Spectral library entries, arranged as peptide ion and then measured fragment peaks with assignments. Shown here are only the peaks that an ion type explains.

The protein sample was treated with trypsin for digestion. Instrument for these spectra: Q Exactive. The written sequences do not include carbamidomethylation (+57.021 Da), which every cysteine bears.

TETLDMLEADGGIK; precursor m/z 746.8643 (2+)
129.103 (I=14)[y1-H2O] 130.087 (I=9)[y1-NH3] 147.113 (I=14)[y1] 187.144 (I=28)[internal TL-CO] 203.102 (I=63)[a2] 213.087 (I=9)[b2-H2O] 215.139 (I=13)[internal TL] 231.098 (I=73)[b2]
314.135 (I=40)[b3-H2O] 330.166 (I=25)[internal TLD] 332.146 (I=33)[b3] 360.159 (I=7)[internal LDM] 374.240 (I=57)[y4] 489.267 (I=23)[y5] 560.304 (I=44)[y6] 671.337 (I=12)[y7-H2O]
689.347 (I=61)[y7] 802.431 (I=64)[y8] 933.472 (I=49)[y9] 1048.499 (I=100)[y10] 1161.583 (I=36)[y11] 1262.634 (I=43)[y12]
Chance of being right: 99%

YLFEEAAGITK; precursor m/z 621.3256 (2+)
86.097 (I=83)[imm L/I] 102.055 (I=5)[imm E] 120.081 (I=35)[imm F] 129.103 (I=33)[y1-H2O] 130.086 (I=10)[y1-NH3] 136.076 (I=100)[imm Y] 147.113 (I=14)[y1] 197.129 (I=6)[internal IT-H2O]
215.139 (I=5)[internal IT] 248.161 (I=10)[y2] 249.124 (I=9)[internal FE-CO] 249.160 (I=67)[a2] 277.118 (I=9)[internal FE] 277.155 (I=23)[b2] 313.188 (I=5)[internal AAGI] 418.266 (I=12)[y4]
489.308 (I=9)[y5] 560.341 (I=14)[y6] 689.382 (I=21)[y7] 800.414 (I=5)[y8-H2O] 818.426 (I=25)[y8] 965.491 (I=48)[y9]
Chance of being right: 99%

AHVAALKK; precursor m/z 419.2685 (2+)
84.081 (I=42)[imm K-NH3] 86.097 (I=7)[imm L/I] 110.072 (I=16)[imm H] 129.102 (I=80)[y1-H2O] 130.086 (I=27)[y1-NH3] 147.113 (I=23)[y1] 171.113 (I=4)[internal VA] 181.109 (I=23)[a2]
209.103 (I=100)[b2] 209.140 (I=4)[internal HV-CO] 237.135 (I=10)[internal HV] 242.150 (I=20)[internal VAA] 242.187 (I=12)[internal LK] 257.198 (I=4)[y2-H2O] 275.208 (I=17)[y2] 308.172 (I=28)[b3]
379.208 (I=15)[b4] 388.292 (I=3)[y3] 450.246 (I=31)[b5] 459.328 (I=4)[y4] 530.366 (I=37)[y5] 563.334 (I=5)[b6] 629.435 (I=49)[y6] 766.492 (I=32)[y7]
Chance of being right: 99%